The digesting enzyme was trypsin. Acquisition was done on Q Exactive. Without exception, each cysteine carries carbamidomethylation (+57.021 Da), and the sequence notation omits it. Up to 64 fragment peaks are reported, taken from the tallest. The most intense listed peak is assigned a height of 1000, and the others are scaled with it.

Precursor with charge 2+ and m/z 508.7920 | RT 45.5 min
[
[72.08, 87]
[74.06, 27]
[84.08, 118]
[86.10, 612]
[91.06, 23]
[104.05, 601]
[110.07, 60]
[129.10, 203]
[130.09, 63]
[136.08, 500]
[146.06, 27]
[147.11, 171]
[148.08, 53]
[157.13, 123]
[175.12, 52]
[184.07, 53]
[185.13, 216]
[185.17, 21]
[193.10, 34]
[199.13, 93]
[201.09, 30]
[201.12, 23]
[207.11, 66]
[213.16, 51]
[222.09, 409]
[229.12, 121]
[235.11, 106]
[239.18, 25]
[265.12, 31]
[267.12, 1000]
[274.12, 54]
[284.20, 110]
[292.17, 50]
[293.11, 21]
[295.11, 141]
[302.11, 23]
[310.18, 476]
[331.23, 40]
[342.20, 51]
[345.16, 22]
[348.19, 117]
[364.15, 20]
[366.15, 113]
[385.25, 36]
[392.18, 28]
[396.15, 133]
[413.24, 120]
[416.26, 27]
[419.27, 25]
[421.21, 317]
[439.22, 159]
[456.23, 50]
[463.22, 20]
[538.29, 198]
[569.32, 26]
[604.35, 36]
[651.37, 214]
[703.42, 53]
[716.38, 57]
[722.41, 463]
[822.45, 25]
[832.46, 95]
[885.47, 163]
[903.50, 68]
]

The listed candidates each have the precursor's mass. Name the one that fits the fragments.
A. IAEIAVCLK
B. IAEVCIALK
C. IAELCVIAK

B, peptide IAEVCIALK.

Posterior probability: 0.90
What each peak is:
72.08: immonium V
84.08: immonium K-NH3
86.10: immonium L/I
129.10: y1-H2O
130.09: y1-NH3
147.11: y1
157.13: a2
185.13: b2
331.23: y3
345.16: int. CIA
385.25: a4
413.24: b4
604.35: y5
703.42: y6
832.46: y7
903.50: y8
Likely co-fragmented peptide: MYALVEYK (2+, m/z 508.76): b2 295.11, y2 310.18, b3 366.15, y3 439.22, y4 538.29, y5 651.37, y6 722.41, y7 885.47